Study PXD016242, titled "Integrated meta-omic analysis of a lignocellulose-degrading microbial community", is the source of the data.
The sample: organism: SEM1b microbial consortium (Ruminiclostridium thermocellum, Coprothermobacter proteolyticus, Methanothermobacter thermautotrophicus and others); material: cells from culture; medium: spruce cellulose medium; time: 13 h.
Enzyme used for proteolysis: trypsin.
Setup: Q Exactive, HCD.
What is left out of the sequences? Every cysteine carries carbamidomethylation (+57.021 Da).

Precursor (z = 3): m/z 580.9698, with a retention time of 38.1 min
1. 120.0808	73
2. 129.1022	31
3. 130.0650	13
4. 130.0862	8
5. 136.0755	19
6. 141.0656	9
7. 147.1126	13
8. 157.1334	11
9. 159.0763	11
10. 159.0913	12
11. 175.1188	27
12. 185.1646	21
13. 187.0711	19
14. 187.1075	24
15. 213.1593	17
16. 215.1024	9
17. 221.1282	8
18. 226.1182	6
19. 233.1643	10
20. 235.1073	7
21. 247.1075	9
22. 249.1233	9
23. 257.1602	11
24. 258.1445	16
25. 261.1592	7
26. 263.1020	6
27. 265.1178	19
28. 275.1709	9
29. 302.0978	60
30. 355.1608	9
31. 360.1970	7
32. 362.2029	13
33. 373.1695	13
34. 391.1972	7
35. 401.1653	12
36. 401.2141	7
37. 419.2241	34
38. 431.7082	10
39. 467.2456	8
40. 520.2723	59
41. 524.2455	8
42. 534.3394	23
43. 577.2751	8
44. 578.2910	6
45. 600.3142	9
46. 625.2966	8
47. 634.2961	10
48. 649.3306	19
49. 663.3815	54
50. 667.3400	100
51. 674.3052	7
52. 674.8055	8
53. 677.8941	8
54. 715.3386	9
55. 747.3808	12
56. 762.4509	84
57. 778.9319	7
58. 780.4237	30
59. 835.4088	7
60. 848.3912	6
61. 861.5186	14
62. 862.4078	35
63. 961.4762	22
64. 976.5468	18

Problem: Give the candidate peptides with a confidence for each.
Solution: FDKWGIDVIFTGSQK
Conf.: confident

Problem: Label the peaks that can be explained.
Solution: 120.0808 -> immonium F, 129.1022 -> y_1-H2O, 130.0862 -> y_1-NH3, 141.0656 -> int(TG-H2O), 147.1126 -> y_1, 159.0763 -> int(TG), 159.0913 -> immonium W, 185.1646 -> int(VI-CO), 187.1075 -> int(DV-CO), 213.1593 -> int(VI), 215.1024 -> int(DV), 221.1282 -> int(FT-CO), 233.1643 -> int(IF-CO), 235.1073 -> a_2, 249.1233 -> int(FT), 257.1602 -> y_2-H2O, 258.1445 -> y_2-NH3, 261.1592 -> int(IF), 263.1020 -> b_2, 275.1709 -> y_2, 362.2029 -> y_3, 391.1972 -> b_3, 401.2141 -> y_4-H2O, 419.2241 -> y_4, 431.7082 -> b_7^2+, 520.2723 -> y_5, 577.2751 -> b_4, 634.2961 -> b_5, 649.3306 -> y_6-H2O, 667.3400 -> y_6, 747.3808 -> b_6, 780.4237 -> y_7, 862.4078 -> b_7, 961.4762 -> b_8

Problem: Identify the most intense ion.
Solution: That peak, m/z 667.3400, is y_6: the last 6 residues (FTGSQK), charge 1+.

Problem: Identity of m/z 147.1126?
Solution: What appears at m/z 147.1126 is y_1, namely the last residue (K), charge 1+.

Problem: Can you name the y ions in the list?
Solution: y1, y2, y3, y4, y5, y6 and y7.